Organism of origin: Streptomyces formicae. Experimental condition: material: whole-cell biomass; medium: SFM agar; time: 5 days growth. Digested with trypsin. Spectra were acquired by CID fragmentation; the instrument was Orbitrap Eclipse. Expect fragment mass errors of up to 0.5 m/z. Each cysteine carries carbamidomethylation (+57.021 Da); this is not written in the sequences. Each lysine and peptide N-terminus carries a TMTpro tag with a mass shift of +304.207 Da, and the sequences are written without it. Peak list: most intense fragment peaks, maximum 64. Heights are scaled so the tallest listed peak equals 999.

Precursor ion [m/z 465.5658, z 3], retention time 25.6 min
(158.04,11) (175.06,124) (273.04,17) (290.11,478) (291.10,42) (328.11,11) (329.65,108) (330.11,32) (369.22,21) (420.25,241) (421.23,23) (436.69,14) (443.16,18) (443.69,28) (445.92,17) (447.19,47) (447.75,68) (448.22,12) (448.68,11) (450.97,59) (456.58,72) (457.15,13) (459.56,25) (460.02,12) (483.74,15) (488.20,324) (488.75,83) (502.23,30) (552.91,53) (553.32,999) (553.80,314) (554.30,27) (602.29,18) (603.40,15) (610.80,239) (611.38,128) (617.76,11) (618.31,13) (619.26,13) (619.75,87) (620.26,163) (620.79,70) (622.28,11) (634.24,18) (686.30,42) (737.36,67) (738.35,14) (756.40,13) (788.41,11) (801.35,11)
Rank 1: DTTDRPDDR (confidence 99%)
Chemical formula: C49[13C]7H92N16[15N]2O23; Calculated monoisotopic mass: 1393.6758 Da; Mass error: -0.2 ppm; Cleavages seen: 5 of 8; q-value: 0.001; Neutral mass: 1393.676 Da; Residues the ladder does not order: T2-D4, P6-D7
Peaks accounted for: 175.06 = y1, 290.11 = y2, 329.65 = y5++, 369.22 = b4++, 420.25 = b1, 421.23 = b1 isotope, 447.19 = b5++, 459.56 = parent-H2O+++, 488.20 = y8++, 502.23 = y4, 553.32 = b7++, 610.80 = b8++, 737.36 = b4, 738.35 = b4 isotope